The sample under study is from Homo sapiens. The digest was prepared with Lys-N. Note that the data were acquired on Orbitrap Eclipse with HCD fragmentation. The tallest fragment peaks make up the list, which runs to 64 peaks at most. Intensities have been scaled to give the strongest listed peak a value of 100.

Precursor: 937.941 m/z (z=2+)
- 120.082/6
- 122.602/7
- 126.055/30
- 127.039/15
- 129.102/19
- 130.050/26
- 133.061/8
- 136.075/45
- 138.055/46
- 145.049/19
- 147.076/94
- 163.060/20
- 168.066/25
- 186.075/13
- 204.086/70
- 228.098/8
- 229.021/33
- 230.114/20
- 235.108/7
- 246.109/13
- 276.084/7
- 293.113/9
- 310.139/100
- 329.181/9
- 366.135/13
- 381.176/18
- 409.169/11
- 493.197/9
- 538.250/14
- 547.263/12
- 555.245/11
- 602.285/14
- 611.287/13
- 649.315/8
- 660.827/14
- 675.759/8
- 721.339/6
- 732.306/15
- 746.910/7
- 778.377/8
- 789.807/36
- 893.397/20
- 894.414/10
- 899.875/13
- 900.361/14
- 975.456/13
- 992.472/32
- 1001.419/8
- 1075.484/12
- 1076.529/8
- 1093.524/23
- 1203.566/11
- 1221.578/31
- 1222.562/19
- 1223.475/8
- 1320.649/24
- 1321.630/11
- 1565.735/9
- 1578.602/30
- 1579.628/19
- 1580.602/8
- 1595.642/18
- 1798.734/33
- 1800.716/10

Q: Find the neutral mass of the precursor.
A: Using (m/z − 1.00728) × 2, the mass is 1873.867 Da.

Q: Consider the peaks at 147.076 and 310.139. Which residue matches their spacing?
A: Spacing 163.063 -> tyrosine (Y), residue mass 163.063.

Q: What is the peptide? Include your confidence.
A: KNASTFEDVTQVSSAYQ
ID confidence: 0.99

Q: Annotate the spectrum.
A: F immonium (120.082); y1-NH3 (130.050); Y immonium (136.075); y1 (147.076); SSA-H2O internal (228.098); TQ internal (230.114); AY internal (235.108); SSA internal (246.109); y2-NH3 (293.113); y2 (310.139); VTQ internal (329.181); y3 (381.176); SSAY internal (409.169); TFED internal (493.197); b10-H2O++ (538.250); b10++ (547.263); y5 (555.245); b11-H2O++ (602.285); b11++ (611.287); b12++ (660.827); b7 (778.377); b8 (893.397); b9-NH3 (975.456); b9 (992.472); b10-H2O (1075.484); b10 (1093.524); b11-H2O (1203.566); b11 (1221.578); b12 (1320.649); b15 (1565.735)

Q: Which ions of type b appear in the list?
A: b7, b8, b9, b10, b11, b12 and b15.

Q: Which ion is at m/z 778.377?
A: The signal at m/z 778.377 is annotated b7: the first 7 residues (KNASTFE), charge 1+.